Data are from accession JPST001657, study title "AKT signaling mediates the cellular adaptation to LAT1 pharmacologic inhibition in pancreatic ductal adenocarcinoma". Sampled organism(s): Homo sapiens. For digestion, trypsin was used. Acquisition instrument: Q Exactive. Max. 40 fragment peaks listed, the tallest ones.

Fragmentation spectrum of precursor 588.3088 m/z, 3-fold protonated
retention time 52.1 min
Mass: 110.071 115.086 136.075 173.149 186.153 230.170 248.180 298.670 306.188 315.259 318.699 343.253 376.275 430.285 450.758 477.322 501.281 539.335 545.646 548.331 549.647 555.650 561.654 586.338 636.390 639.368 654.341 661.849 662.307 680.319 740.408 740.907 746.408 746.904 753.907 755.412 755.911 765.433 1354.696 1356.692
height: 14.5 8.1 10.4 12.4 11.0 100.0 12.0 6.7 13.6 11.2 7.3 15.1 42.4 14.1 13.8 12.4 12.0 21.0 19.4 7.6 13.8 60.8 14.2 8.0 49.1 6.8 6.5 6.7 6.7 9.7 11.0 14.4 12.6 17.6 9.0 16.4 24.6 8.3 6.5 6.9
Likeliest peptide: [TMT6plex]-LSSS[Phospho]ASREPYK[TMT6plex]
Confidence in the match: 45%
Next best: [TMT6plex]-LSS[Phospho]SASREPYK[TMT6plex] (30%); [TMT6plex]-LSSSAS[Phospho]REPYK[TMT6plex] (25%)
Protein's organism: Homo sapiens | Precursor neutral mass: 1761.905 Da
Identified fragments (best match): [(136.075, "immonium Y"), (230.170, "whole tag"), (315.259, "a1"), (318.699, "y3^2"), (343.253, "b1"), (376.275, "y1"), (430.285, "b2"), (450.758, "b7-98^2"), (539.335, "y2"), (555.650, "parent-98^3"), (586.338, "b4-98"), (636.390, "y3"), (661.849, "y10-98^2"), (765.433, "y4")]